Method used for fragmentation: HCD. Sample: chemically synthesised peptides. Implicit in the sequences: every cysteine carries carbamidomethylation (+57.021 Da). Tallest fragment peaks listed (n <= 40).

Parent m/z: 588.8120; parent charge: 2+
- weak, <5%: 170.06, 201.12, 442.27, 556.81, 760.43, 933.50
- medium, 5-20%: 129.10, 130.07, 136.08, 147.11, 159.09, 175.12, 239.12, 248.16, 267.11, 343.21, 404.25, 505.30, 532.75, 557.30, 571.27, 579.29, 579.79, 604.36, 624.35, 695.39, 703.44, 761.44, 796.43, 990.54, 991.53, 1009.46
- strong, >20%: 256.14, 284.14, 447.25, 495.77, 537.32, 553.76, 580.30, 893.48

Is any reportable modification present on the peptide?
No modifications to list.

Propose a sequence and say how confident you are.
WPPTASPPPAR
P(correct): 0.99
Next best: nothing close

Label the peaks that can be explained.
- 175.12: y1 +R
- 343.21: y3 +PA
- 537.32: y5 +PP
- 624.35: y6 +S
- 695.39: y7 +A
- 796.43: y8 +T
- 893.48: y9 +P
- 447.25: y9++
- 990.54: y10 +P
- 495.77: y10++
- 284.14: b2 +WP
- 256.14: a2
- 580.30: p-NH3++
- 159.09: immonium W

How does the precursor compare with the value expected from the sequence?
The mass error is +0.6 ppm, as the calculated m/z is 588.8116.

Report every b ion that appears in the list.
b2.

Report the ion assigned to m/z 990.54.
What appears at m/z 990.54 is y10, namely the last 10 residues (PPTASPPPAR), charge 1+.